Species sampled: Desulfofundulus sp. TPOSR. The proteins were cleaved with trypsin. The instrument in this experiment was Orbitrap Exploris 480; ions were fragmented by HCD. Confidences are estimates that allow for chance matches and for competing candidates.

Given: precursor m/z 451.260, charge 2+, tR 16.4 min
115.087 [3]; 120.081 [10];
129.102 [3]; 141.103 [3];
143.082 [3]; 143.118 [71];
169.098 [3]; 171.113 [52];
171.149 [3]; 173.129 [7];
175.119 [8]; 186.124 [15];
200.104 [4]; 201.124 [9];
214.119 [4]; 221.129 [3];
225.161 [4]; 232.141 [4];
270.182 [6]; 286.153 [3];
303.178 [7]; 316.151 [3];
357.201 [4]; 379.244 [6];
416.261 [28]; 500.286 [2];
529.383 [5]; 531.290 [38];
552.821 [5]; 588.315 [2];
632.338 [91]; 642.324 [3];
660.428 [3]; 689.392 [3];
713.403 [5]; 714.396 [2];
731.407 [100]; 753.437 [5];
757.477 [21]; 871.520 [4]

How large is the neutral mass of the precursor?
Neutral mass = 2 × (m/z − 1.00728) = 900.505 Da.

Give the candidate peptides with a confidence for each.
AVVTDLAGR (firm, 99%)

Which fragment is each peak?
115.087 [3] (unknown); 120.081 [10] (unknown);
129.102 [3] (unknown); 141.103 [3] (unknown);
143.082 [3] (unknown); 143.118 [71] (a2);
169.098 [3] (unknown); 171.113 [52] (b2);
171.149 [3] (unknown); 173.129 [7] (VT-CO internal);
175.119 [8] (y1); 186.124 [15] (unknown);
200.104 [4] (unknown); 201.124 [9] (VT internal);
214.119 [4] (unknown); 221.129 [3] (unknown);
225.161 [4] (unknown); 232.141 [4] (y2);
270.182 [6] (b3); 286.153 [3] (y3-NH3);
303.178 [7] (y3); 316.151 [3] (VTD internal);
357.201 [4] (y7-H2O++); 379.244 [6] (unknown);
416.261 [28] (y4); 500.286 [2] (unknown);
529.383 [5] (unknown); 531.290 [38] (y5);
552.821 [5] (unknown); 588.315 [2] (unknown);
632.338 [91] (y6); 642.324 [3] (unknown);
660.428 [3] (unknown); 689.392 [3] (unknown);
713.403 [5] (y7-H2O); 714.396 [2] (unknown);
731.407 [100] (y7); 753.437 [5] (unknown);
757.477 [21] (unknown); 871.520 [4] (unknown)